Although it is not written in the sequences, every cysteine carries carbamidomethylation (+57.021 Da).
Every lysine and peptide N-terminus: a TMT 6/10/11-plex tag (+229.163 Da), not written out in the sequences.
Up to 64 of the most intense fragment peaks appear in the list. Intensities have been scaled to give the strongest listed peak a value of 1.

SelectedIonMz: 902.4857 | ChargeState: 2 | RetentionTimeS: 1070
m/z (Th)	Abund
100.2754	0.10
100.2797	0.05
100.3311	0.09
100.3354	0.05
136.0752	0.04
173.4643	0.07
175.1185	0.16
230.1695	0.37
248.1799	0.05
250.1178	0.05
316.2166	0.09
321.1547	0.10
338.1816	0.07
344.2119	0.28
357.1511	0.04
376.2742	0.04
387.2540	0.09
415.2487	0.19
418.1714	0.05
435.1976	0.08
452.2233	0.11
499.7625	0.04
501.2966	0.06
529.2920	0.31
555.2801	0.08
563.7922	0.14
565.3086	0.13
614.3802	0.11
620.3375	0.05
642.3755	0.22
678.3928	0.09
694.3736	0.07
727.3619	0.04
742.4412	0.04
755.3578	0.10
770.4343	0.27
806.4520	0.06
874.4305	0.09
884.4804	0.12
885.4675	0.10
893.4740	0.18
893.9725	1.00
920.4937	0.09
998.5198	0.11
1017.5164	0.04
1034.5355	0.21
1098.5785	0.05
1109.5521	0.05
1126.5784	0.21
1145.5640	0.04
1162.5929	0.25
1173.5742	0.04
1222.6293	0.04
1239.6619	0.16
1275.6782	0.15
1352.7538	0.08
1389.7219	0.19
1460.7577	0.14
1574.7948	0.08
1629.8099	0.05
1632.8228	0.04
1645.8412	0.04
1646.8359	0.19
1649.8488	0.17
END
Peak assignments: y(1) +R (175.1185), y(2) +Y (338.1816), y(3) +N (452.2233), y(4) +I (565.3086), y(5) +I (678.3928), y(6) +Q (806.4520), y(7) +N (920.4937), y(8) +N (1034.5355), y(9) +Q (1162.5929), y(10) +L (1275.6782), y(11) +N (1389.7219), y(12) +A (1460.7577), b(1) +N (344.2119), b(2) +A (415.2487), b(3) +N (529.2920), b(4) +L (642.3755), b(5) +Q (770.4343), b(6) +N (884.4804), b(7) +N (998.5198), b(8) +Q (1126.5784), b(9) +I (1239.6619), b(10) +I (1352.7538), y(2)-NH3 (321.1547), y(3)-NH3 (435.1976), y(8)-NH3 (1017.5164), y(9)-NH3 (1145.5640), b(8)-NH3 (1109.5521), b(9)-NH3 (1222.6293), a(1) (316.2166), a(2) (387.2540), a(3) (501.2966), a(4) (614.3802), a(5) (742.4412), a(8) (1098.5785), prec-H2O++ (893.4740), prec-NH3++ (893.9725), internal QNN (357.1511), immonium Y (136.0752), intact tag (230.1695)
Hits:
* NANLQNNQIINYR [confident]
Mods: only the fixed ones | Elemental formula: C74[13C]4H127N24[15N]O24 | Mass error: -1.2 ppm | Bond coverage: 12 of 12 | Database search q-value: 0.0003 | Source protein: Clathrin heavy chain (CTHT_0072960, G0SHQ1) | Protein positions: 150-162 | Taxon: Chaetomium thermophilum | Measured neutral mass: 1802.957 Da | Order not shown by the fragments: none

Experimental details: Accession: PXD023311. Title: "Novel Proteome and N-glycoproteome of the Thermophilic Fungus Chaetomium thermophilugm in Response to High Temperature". Sampled organism(s): Thermochaetoides thermophila. Sample conditions: strain: CGMCC 3.17990; material: mycelium; medium: CCM medium; time: 3 days growth; temperature: 30, 50 and 55 °C mixed in one TMT set; fraction: 18. Protease used: trypsin. The mass spectrometer used was Q Exactive Plus, with HCD as the fragmentation method.